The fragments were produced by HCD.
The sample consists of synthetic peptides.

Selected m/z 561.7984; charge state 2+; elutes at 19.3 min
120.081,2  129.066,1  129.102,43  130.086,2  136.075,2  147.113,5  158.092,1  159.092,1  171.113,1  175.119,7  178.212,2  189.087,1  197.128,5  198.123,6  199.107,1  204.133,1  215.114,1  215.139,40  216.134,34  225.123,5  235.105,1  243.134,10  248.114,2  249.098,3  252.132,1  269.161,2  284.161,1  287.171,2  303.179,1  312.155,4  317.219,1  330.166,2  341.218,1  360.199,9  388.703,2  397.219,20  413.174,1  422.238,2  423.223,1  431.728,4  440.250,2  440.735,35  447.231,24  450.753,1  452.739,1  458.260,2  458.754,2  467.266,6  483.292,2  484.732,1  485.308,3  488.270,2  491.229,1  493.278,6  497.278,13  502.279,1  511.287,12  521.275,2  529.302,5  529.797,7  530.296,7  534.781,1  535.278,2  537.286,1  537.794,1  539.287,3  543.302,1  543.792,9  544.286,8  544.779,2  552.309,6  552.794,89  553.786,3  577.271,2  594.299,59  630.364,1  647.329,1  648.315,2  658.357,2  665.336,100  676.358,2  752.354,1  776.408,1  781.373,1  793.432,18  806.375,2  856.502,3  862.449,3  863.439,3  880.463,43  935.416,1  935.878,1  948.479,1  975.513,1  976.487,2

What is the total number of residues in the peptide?
The peptide is 10 residues long.

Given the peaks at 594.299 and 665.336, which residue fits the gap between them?
Delta = 71.037; match: alanine (A) (residue mass 71.037).

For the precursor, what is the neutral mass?
The expression (m/z − 1.00728) × 2 evaluates to 1121.582 Da.

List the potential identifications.
ELSKAFSGQR [99%]

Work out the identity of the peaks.
175.119 -> y1, 303.179 -> y2, 360.199 -> y3, 447.231 -> y4, 594.299 -> y5, 665.336 -> y6, 793.432 -> y7, 397.219 -> y7++, 880.463 -> y8, 440.735 -> y8++, 497.278 -> y9++, 243.134 -> b2, 330.166 -> b3, 458.260 -> b4, 529.302 -> b5, 948.479 -> b9, 158.092 -> y1-NH3, 577.271 -> y5-NH3, 647.329 -> y6-H2O, 648.315 -> y6-NH3, 776.408 -> y7-NH3, 388.703 -> y7-NH3++, 862.449 -> y8-H2O, 863.439 -> y8-NH3, 431.728 -> y8-H2O++, 488.270 -> y9-H2O++, 225.123 -> b2-H2O, 312.155 -> b3-H2O, 440.250 -> b4-H2O, 511.287 -> b5-H2O, 658.357 -> b6-H2O, 215.139 -> a2, 552.794 -> precursor-H2O++, 198.123 -> int. SK-H2O, 216.134 -> int. SK, 269.161 -> int. SKA-H2O, 287.171 -> int. SKA, 120.081 -> immonium F